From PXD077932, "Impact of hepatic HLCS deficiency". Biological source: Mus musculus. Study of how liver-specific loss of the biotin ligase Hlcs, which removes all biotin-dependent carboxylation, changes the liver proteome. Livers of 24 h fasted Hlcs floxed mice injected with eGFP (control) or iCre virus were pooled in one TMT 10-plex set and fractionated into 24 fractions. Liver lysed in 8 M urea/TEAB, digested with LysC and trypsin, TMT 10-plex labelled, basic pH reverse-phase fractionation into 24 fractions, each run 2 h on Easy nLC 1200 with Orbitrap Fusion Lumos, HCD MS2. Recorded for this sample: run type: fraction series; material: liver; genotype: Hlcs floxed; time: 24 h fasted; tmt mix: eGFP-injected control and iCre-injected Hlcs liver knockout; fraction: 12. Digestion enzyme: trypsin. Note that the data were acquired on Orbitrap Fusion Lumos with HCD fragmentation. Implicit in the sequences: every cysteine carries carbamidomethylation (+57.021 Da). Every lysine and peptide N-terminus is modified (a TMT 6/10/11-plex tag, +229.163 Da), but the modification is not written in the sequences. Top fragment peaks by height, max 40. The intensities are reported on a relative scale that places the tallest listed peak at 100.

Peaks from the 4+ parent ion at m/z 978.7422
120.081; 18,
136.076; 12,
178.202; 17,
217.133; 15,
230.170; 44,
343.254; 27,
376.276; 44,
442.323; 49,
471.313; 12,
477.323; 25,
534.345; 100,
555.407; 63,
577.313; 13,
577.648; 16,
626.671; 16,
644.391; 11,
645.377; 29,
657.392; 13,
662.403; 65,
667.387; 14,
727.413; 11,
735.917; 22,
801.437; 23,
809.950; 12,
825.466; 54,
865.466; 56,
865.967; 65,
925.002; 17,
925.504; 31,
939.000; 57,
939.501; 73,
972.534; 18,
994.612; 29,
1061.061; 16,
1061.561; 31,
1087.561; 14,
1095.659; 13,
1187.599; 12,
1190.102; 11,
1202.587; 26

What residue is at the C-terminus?
That is lysine (K).

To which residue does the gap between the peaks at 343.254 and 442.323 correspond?
Peak-to-peak difference 99.069; matches valine (V), residue mass 99.068.

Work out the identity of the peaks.
y1: 376.276
y2: 477.323
y3: 534.345
y4: 662.403
y5: 825.466
y6: 972.534
y7: 1087.561
y8: 1202.587
b1: 343.254
b2: 442.323
b3: 555.407
b8: 994.612
b9: 1095.659
b11++: 667.387
b12++: 735.917
b13++: 801.437
b14++: 865.466
b14+++: 577.313
b15++: 939.000
b17++: 1061.061
y4-H2O: 644.391
y4-NH3: 645.377
b20-NH3++: 1190.102
F immonium: 120.081
Y immonium: 136.076
intact tag: 230.170
b14+++ 13C: 577.648
b14++ 13C: 865.967
b15++ 13C: 939.501
b17++ 13C: 1061.561

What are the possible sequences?
LVLPGGIDTHTHMQFPFMGSQSVDDFYQGTK, very high

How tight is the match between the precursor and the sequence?
We calculate m/z 978.7430, so the error is -0.8 ppm.

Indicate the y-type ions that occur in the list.
y1, y2, y3, y4, y5, y6, y7 and y8.

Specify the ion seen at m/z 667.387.
The identity of the m/z 667.387 peak is b11++: the first 11 residues (LVLPGGIDTHT), charge 2+.